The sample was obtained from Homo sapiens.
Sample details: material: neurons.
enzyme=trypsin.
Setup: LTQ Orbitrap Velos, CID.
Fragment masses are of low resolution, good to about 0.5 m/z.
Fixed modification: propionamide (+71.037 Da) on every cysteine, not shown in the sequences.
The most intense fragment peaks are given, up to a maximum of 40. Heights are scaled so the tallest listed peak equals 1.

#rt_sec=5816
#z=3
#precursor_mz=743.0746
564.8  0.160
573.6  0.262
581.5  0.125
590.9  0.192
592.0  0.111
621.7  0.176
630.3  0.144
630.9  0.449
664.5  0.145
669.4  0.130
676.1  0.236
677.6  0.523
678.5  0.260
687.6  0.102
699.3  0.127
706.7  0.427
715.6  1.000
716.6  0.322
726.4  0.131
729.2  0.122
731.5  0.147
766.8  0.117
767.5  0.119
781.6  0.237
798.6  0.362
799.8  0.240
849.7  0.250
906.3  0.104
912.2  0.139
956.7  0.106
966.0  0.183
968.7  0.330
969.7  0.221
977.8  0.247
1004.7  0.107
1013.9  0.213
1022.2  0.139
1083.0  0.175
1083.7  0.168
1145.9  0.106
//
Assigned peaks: 677.6 is y6, 849.7 is y8, 977.8 is y9, 1145.9 is y11, 573.6 is y11 2+, 715.6 is y14 2+, 966.0 is y19 2+, 1022.2 is y20 2+, 798.6 is b8, 968.7 is b10, 706.7 is y14-H2O 2+, 781.6 is b8-NH3, 581.5 is b12-H2O 2+, 731.5 is b15-H2O 2+ or y7-NH3, 678.5 is y6 iso1, 969.7 is b10 iso1
Assignment: AIITNDGIGINPAQTAGNVFLK [good, 85%]
Mods: none; Formula: C99H163N27O31; Calculated mass: 2226.2008 Da; Explained intensity: 54%; Bond coverage: 8 of 21; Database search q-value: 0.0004; Protein match: Ubiquitin-fold modifier 1 (UFM1, P61960); Protein positions: 48-69; Taxon: Homo sapiens; Cleavage: one end was not made by the enzyme; Order taken from the database: A1-I2, T4-I8, G9-I10, P12-A13, T15-A16, G17-K22